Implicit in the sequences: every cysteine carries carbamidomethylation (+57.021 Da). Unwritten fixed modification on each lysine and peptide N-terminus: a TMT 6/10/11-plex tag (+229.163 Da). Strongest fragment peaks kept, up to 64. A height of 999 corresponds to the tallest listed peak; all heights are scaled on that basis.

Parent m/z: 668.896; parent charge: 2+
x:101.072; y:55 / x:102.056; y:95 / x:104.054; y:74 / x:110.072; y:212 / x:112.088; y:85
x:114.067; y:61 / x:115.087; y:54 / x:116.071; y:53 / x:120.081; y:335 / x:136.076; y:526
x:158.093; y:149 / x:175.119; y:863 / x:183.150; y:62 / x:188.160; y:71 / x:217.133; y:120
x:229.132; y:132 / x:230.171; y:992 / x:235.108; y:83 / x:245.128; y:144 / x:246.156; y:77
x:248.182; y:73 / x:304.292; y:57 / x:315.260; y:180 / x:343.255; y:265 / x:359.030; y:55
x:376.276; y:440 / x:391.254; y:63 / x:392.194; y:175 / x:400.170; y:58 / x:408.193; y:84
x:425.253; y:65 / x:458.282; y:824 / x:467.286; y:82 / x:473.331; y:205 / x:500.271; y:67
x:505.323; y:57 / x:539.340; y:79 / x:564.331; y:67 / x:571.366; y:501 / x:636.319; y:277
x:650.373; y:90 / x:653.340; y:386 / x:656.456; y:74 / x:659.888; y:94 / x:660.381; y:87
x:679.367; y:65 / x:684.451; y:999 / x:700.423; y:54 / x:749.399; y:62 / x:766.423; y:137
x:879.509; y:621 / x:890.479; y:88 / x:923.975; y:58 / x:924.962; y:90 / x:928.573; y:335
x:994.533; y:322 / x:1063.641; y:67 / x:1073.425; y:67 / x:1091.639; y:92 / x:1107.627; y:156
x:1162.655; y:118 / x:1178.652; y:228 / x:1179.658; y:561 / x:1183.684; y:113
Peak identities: 112.088 (imm. R-NH3) | 120.081 (imm. F) | 136.076 (imm. Y) | 158.093 (y1-NH3) | 175.119 (y1) | 217.133 (internal PF-CO) | 229.132 (y2-NH3) | 230.171 (intact tag) | 235.108 (internal YA) | 245.128 (internal PF) | 246.156 (y2) | 315.260 (a1) | 343.255 (b1) | 392.194 (y3-NH3) | 408.193 (internal PFY) | 458.282 (b2) | 571.366 (b3) | 636.319 (y5-NH3) | 653.340 (y5) | 656.456 (a4) | 659.888 (parent-H2O++) | 660.381 (parent-NH3++) | 684.451 (b4) | 749.399 (y6-NH3) | 766.423 (y6) | 879.509 (y7) | 928.573 (b6) | 994.533 (y8) | 1063.641 (a7) | 1091.639 (b7)
Best hit: LDLLPFYAR (0.99)
Theoretical neutral mass: 1335.7754 Da
Source protein: UPF2, regulator of nonsense mediated mRNA decay (Upf2, A0ABK0L3P4)
Protein's organism: Rattus norvegicus

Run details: The sample derives from Rattus norvegicus. Recorded for this sample: material: adenohypophysis; multiplexed conditions: negative control and GnRH (gonadorelin) treated. Proteins were digested with trypsin. Fragmentation: HCD; instrument: Q Exactive HF.